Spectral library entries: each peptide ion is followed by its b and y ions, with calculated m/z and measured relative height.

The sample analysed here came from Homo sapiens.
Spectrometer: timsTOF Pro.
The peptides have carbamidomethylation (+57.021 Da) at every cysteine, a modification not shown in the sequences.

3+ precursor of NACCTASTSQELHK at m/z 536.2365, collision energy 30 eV
<pre>
346.118 61 [b3]
526.298 54 [y4]
654.357 57 [y5]
741.389 97 [y6]
746.830 67 [y13²⁺]
842.437 100 [y7]
929.469 54 [y8]
1000.506 69 [y9]
1081.404 43 [b10]
1101.553 26 [y10]
</pre>

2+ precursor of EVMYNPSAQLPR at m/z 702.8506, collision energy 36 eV
<pre>
229.118 59 [b2]
360.159 100 [b3]
513.314 62 [y4]
523.222 58 [b4]
584.352 62 [y5]
637.265 76 [b5]
671.383 72 [y6]
768.436 73 [y7]
882.479 41 [y8]
1045.542 23 [y9]
</pre>

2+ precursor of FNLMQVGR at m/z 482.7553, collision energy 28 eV
<pre>
262.119 74 [b2]
331.209 48 [y3]
375.203 42 [b3]
459.267 72 [y4]
590.308 67 [y5]
703.392 100 [y6]
817.435 35 [y7]
</pre>

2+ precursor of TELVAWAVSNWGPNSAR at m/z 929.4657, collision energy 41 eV
<pre>
544.284 58 [y5]
601.305 69 [y6]
771.404 82 [b7]
901.427 76 [y8]
988.460 83 [y9]
1087.528 72 [y10]
1158.565 100 [y11]
1344.644 44 [y12]
</pre>

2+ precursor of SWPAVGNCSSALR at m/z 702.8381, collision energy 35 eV
<pre>
371.171 73 [b3]
446.272 70 [y4]
533.304 33 [y5]
541.277 71 [b5]
693.335 81 [y6]
807.378 83 [y7]
864.399 100 [y8]
963.468 86 [y9]
1131.557 31 [y11]
</pre>

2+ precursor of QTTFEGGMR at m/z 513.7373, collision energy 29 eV
<pre>
331.161 19 [b3]
363.181 54 [y3]
420.202 28 [y4]
549.245 100 [y5]
696.313 33 [y6]
797.361 64 [y7]
852.356 23 [b8]
898.409 21 [y8]
</pre>

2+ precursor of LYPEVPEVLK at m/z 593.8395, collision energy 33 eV
<pre>
359.265 92 [y3]
585.361 100 [y5]
684.429 74 [y6]
813.472 46 [y7]
910.524 44 [y8]
</pre>